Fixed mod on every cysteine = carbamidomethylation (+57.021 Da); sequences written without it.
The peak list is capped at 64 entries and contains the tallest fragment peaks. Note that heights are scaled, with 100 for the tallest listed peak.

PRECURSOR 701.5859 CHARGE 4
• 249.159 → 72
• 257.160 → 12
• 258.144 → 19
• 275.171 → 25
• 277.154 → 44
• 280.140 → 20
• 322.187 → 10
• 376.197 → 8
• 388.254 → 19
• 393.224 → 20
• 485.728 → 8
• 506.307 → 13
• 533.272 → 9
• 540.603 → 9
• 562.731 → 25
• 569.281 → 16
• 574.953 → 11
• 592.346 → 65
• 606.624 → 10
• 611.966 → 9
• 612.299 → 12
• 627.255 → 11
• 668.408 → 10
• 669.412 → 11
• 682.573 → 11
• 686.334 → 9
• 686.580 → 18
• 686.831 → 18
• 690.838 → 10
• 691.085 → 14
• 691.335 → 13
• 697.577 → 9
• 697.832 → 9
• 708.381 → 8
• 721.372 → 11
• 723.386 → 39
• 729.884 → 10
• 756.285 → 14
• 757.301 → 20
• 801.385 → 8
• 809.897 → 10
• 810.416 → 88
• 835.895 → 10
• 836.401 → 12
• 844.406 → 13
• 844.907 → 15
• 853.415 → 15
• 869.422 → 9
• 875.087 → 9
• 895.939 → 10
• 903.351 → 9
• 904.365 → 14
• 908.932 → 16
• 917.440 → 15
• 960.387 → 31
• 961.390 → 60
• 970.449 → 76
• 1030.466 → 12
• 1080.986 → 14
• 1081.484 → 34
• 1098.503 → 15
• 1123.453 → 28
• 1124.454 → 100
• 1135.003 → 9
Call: (+43.01)-HVLIHTGERPFQCSQCSMGFIQK
ID confidence: 99%
Formula: C120H187N37O35S3
Monoisotopic mass: 2802.3152 Da
Protein: Zinc finger protein 281 (ZNF281, Q9Y2X9)
Location: 279-301
Species: Homo sapiens
Explained peaks: 810.42 is y7; 970.45 is y8; 592.35 is y5; 723.39 is y6; 1081.48 is y9-NH3; 275.17 is y2; 280.14 is b2; 393.22 is b3; 258.14 is y2-NH3; 388.25 is y3; 908.93 is b15-NH3²⁺; 569.28 is b14³⁺; 917.44 is b15²⁺; 844.91 is b14-NH3²⁺; 1098.50 is y9; 853.42 is b14²⁺; 1080.99 is y18²⁺; 506.31 is b4; 844.41 is b14-H2O²⁺; 612.30 is b15³⁺ isotope; 1030.47 is y17²⁺; 257.16 is y2-H2O; 721.37 is b12-NH3²⁺; 729.88 is b12²⁺; 322.19 is b5²⁺; 809.90 is b13²⁺; 611.97 is b15³⁺; 875.09 is y22³⁺; 1135.00 is b19²⁺; 485.73 is y8²⁺; 801.39 is b13-NH3²⁺

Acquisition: The material is from Homo sapiens. Sample details: strain: U2OS; treatment: untreated; time: 0 h; extract: His10-SUMO-2 conjugate purification (denaturing). The digestion used trypsin. Fragmentation was done with HCD.